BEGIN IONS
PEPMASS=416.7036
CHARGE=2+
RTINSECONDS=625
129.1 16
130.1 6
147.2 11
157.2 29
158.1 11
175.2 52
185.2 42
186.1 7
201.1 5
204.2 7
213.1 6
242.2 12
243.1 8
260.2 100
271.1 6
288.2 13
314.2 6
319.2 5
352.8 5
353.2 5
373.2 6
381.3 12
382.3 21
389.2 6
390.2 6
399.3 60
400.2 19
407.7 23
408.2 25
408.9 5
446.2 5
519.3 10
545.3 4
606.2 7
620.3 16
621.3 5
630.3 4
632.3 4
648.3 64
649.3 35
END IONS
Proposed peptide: ALEEADGK
Match confidence: 99%
Runners-up: nothing close
Molecular formula: C34H57N9O15
Error: -5.7 ppm
Intensity explained: 54%
Bonds covered: 6 of 7
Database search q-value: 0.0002
Protein's organism: Prymnesium parvum
Observed mass: 831.393 Da
Fragment annotation: 260.2 (y(5)^2+) | 648.3 (y(6)) | 185.2 (b(2)) | 649.3 (y(6) M+1) | 157.2 (a(2)) | 407.7 (precursor-H2O^2+) | 129.1 (y(1)-H2O) | 381.3 (y(7)^2+) | 147.2 (y(1)) | 519.3 (y(5)) | 204.2 (y(2)) | 314.2 (b(3)) | 373.2 (y(4)-NH3) | 319.2 (y(3)) | 630.3 (y(6)-H2O)

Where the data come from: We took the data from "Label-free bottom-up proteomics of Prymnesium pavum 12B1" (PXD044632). Material from Prymnesium parvum was analysed. Conditions of this sample: strain: 12B1; material: lyophilized cell pellet; extract: tryptic peptides (urea/SDS lysate). The protein sample was treated with trypsin for digestion. Fragmentation: CID; instrument: Orbitrap Fusion. The fragment scans are low resolution (about ±0.5 m/z).